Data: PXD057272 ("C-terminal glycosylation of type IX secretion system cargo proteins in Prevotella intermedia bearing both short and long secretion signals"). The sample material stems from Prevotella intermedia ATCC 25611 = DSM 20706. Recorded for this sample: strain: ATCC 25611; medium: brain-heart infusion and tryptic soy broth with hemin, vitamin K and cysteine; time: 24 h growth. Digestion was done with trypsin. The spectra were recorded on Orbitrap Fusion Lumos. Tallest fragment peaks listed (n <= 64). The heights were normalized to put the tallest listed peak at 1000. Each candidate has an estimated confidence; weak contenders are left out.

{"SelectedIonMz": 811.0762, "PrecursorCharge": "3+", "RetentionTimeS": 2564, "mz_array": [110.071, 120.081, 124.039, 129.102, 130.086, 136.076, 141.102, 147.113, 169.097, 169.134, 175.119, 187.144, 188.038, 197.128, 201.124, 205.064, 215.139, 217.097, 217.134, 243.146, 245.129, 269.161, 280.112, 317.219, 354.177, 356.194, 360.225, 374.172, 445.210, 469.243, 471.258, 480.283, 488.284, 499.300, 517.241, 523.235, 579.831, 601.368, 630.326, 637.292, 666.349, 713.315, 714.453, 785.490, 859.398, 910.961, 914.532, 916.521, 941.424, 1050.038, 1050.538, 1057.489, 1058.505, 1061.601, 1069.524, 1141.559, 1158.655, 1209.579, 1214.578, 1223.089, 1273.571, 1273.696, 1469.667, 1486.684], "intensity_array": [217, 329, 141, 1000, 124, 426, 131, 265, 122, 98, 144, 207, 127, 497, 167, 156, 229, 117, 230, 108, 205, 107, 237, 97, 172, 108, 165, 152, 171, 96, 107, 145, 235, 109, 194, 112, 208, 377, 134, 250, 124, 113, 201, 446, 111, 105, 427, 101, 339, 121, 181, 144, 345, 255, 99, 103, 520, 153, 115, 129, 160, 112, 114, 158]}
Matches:
  GM[Oxidation]KPENKEDIDPFEAIIQNVK (99%)
Modifications: oxidation on M2
Molecular formula: C106H171N27O36S
Calculated mass: 2430.2101 Da
Precursor mass error: -1.4 ppm
Share of listed intensity explained: 52%
Bond coverage: 12 of 20
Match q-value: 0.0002
Observed mass: 2430.207 Da
Peak annotations: y1 (147.113), y3 (360.225), y4 (488.284), y5 (601.368), y6 (714.453), y7 (785.490), y8 (914.532), y9 (1061.601), y10 (1158.655), y10++ (579.831), y18++ (1050.038), b2 (205.064), b9++ (523.235), b11 (1273.571), b11++ (637.292), b15++ (859.398), y1-H2O (129.102), y1-NH3 (130.086), y4-NH3 (471.258), b3-CH4SO (269.161), b11-CH4SO (1209.579), internal IQN (356.194), internal PFE (374.172), internal PFEA (445.210), internal KPEN (469.243), internal PENKED (713.315), F immonium (120.081), y18++ M+1 (1050.538)